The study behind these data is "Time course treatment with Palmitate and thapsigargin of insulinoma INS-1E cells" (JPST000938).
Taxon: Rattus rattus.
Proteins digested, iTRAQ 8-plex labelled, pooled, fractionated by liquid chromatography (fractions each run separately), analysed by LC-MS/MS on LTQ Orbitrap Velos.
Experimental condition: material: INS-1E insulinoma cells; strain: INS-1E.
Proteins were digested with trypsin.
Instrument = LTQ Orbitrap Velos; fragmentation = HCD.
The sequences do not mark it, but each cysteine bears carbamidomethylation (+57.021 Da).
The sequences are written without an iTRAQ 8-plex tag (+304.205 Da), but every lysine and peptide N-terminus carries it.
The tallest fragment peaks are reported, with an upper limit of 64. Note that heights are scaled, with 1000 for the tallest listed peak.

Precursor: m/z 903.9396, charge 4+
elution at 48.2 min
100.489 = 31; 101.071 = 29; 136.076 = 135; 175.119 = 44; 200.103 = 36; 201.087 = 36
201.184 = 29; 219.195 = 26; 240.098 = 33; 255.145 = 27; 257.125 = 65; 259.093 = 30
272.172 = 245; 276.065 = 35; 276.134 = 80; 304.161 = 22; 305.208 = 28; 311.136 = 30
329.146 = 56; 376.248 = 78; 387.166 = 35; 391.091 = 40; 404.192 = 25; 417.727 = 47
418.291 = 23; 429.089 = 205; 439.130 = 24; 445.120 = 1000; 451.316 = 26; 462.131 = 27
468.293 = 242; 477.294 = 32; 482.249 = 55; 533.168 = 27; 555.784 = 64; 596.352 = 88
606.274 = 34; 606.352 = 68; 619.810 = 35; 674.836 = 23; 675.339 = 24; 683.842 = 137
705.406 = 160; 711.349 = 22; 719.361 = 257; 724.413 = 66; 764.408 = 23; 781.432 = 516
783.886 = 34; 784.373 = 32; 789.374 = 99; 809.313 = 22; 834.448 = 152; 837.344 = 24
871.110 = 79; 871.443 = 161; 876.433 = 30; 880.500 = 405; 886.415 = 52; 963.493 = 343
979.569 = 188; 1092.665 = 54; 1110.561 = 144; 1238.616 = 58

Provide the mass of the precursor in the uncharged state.
Using (m/z − 1.00728) × 4, the mass is 3611.729 Da.

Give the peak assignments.
781.432 y7, 880.500 y8, 963.493 b6, 272.172 y2, 468.293 y4, 979.569 y9, 705.406 b4, 834.448 b5, 1110.561 b7, 136.076 immonium Y, 596.352 y5, 276.134 internal FQ, 376.248 b1, 724.413 y6, 257.125 internal QQ, 1238.616 b8, 329.146 internal QAE, 175.119 y1, 391.091 internal DCD, 200.103 internal QA, 201.087 internal AE, 276.065 internal DC, 477.294 b2, 259.093 internal EE, 311.136 internal QAE-H2O, 101.071 immonium Q, 305.208 intact tag, 462.131 internal ADCD, 255.145 y2-NH3, 404.192 internal FQQ, 439.130 internal CDY, 764.408 y7-NH3

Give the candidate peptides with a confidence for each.
ATEVEEFQQAESTAAADCDYLVVGQQPVPR, probability 99%